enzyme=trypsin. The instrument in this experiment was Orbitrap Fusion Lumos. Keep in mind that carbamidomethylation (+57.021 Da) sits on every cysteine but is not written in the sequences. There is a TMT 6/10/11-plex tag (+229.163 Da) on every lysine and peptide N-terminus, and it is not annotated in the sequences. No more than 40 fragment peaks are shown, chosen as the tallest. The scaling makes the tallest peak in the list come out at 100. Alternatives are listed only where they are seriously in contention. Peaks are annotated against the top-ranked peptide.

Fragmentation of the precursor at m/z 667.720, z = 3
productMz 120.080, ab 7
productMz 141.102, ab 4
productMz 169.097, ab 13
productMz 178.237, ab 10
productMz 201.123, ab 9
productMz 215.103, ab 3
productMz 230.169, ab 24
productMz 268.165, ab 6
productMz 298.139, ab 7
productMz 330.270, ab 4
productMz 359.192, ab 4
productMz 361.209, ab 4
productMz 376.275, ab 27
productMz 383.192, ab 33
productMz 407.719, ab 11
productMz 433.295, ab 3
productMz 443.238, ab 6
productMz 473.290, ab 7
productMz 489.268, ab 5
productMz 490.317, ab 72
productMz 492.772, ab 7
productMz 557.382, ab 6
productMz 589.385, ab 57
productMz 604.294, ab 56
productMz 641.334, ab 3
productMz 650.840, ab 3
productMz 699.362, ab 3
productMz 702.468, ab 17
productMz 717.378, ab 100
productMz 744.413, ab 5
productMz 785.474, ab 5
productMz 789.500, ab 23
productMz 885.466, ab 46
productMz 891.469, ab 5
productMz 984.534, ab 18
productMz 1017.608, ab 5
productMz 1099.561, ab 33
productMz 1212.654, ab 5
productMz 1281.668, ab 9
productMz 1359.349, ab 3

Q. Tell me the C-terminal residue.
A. Lysine [K].

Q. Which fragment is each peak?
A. 376.275 (y1 +K) | 490.317 (y2 +N) | 589.385 (y3 +V) | 702.468 (y4 +L) | 789.500 (y5 +S) | 1017.608 (y7 +DL) | 361.209 (b1 +M) | 489.268 (b2 +Q) | 604.294 (b3 +D) | 717.378 (b4 +L) | 885.466 (b6 +PA) | 984.534 (b7 +V) | 1099.561 (b8 +D) | 1212.654 (b9 +L) | 473.290 (y2-NH3) | 699.362 (b4-H2O) | 1281.668 (b10-H2O) | 141.102 (internal-PA-CO) | 169.097 (internal-PA) | 201.123 (internal-LS) | 215.103 (internal-VD) | 268.165 (internal-PAV) | 383.192 (internal-PAVD) | 230.169 (cleaved tag)

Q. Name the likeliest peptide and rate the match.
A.
* MQDLPAVDLSLVNK (confident, 99%)